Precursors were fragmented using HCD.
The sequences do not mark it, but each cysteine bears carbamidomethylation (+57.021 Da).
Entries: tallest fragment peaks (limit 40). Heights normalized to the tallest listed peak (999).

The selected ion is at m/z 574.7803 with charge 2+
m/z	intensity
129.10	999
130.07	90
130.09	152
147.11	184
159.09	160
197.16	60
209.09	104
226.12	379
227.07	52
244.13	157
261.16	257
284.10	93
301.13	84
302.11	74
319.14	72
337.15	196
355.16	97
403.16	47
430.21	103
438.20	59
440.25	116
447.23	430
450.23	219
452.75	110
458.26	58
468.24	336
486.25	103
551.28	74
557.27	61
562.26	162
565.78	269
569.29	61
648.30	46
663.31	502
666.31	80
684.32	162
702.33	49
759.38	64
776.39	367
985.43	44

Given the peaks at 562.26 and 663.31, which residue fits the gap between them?
The interval measures 101.05 and matches threonine (T), residue mass 101.05.

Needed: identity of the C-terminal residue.
It is lysine (K).

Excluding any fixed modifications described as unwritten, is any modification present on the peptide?
No reportable modification.

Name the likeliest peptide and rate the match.
EDKLTDWNK, probability 0.99

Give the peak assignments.
129.10 y1-18 | 130.09 y1-17 | 147.11 y1 | 159.09 immonium W | 227.07 b2-18 | 244.13 y2-17 | 261.16 y2 | 301.13 int. WN | 302.11 int. DW | 355.16 b3-18 | 403.16 int. TDW | 430.21 y3-17 | 447.23 y3 | 452.75 y7^2+ | 468.24 b4-18 | 486.25 b4 | 562.26 y4 | 565.78 parent-18^2+ | 569.29 b5-18 | 663.31 y5 | 684.32 b6-18 | 702.33 b6 | 776.39 y6 | 985.43 b8-17

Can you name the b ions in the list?
b4 and b6.

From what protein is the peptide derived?
RNA-binding protein 6 (RBM6, P78332), residues 946 to 954.

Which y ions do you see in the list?
y1, y2, y3, y4, y5, y6 and y7.

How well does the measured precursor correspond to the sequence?
Error -4.3 ppm vs. calculated m/z 574.7828.